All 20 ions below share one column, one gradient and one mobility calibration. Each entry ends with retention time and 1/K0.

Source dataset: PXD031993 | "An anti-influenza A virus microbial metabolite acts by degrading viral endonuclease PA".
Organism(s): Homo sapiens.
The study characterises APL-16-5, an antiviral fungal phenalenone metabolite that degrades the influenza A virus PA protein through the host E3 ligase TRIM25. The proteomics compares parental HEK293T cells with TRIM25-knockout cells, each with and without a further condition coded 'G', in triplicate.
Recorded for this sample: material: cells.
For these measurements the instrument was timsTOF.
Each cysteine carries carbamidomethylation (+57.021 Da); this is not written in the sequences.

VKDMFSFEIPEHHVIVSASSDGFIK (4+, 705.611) RT 61.9 min; 1/K0 = 0.961
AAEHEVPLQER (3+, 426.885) RT 11.7 min; 1/K0 = 0.782
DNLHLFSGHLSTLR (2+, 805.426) RT 45.4 min; 1/K0 = 1.094
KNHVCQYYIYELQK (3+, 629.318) RT 30.7 min; 1/K0 = 0.875
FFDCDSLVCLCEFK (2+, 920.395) RT 74.9 min; 1/K0 = 1.130
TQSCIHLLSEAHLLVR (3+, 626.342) RT 50.8 min; 1/K0 = 0.910
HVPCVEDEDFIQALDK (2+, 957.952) RT 55.9 min; 1/K0 = 1.147
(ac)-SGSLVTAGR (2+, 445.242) RT 41.5 min; 1/K0 = 0.780
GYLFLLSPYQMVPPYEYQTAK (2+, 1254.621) RT 85.9 min; 1/K0 = 1.319
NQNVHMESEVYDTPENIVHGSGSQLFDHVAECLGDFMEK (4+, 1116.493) RT 81.6 min; 1/K0 = 1.068
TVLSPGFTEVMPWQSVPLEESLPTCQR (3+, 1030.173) RT 84.0 min; 1/K0 = 1.056
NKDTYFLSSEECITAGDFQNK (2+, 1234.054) RT 50.0 min; 1/K0 = 1.292
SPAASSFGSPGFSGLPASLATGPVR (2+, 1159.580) RT 69.6 min; 1/K0 = 1.273
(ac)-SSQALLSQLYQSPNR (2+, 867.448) RT 50.3 min; 1/K0 = 1.117
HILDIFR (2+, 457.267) RT 48.3 min; 1/K0 = 0.885
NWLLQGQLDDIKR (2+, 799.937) RT 53.9 min; 1/K0 = 1.088
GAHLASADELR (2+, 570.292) RT 13.8 min; 1/K0 = 0.915
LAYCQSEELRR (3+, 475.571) RT 15.8 min; 1/K0 = 0.784
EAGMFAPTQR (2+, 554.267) RT 23.7 min; 1/K0 = 0.887
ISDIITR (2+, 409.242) RT 22.2 min; 1/K0 = 0.767